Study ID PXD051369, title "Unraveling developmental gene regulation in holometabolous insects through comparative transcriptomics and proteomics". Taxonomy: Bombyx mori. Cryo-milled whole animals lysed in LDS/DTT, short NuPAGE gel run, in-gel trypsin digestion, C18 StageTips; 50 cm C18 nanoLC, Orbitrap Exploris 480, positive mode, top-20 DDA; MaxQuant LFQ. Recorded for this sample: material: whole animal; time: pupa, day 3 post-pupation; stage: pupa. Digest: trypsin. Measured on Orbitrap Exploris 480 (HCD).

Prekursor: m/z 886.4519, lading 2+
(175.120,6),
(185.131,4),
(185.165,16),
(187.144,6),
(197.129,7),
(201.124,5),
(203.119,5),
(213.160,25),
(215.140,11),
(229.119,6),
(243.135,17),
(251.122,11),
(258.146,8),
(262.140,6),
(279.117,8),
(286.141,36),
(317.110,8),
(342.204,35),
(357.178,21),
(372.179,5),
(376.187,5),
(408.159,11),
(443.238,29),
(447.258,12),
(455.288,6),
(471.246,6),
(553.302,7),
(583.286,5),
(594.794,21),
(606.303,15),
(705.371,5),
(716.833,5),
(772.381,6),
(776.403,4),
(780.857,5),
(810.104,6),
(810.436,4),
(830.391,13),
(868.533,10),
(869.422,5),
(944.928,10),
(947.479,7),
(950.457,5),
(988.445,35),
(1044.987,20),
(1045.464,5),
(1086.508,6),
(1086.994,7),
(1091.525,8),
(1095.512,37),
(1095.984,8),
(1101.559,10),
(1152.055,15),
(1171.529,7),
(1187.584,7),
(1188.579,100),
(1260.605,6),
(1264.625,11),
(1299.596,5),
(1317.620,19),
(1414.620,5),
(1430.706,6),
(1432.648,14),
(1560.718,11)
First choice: VLEIEPGSGNAVYPGNR
Confidence: almost certain
Molecular formula: C77H122N22O26; Precursor error: -0.5 ppm; Cleavages seen: 11 of 16; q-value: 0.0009; Observed mass: 1770.889 Da; Order not shown by the fragments: V1-L2, G7-S8, G9-N10, P14-N16
Interpreted peaks: 175.120 = y1 +R, 443.238 = y4 +PGN, 606.303 = y5 +Y, 705.371 = y6 +V, 776.403 = y7 +A, 947.479 = y9 +GN, 1091.525 = y11 +GS, 1188.579 = y12 +P, 594.794 = y12^2, 1317.620 = y13 +E, 1430.706 = y14 +I, 213.160 = b2 +VL, 342.204 = b3 +E, 455.288 = b4 +I, 185.165 = a2, 372.179 = internal EIE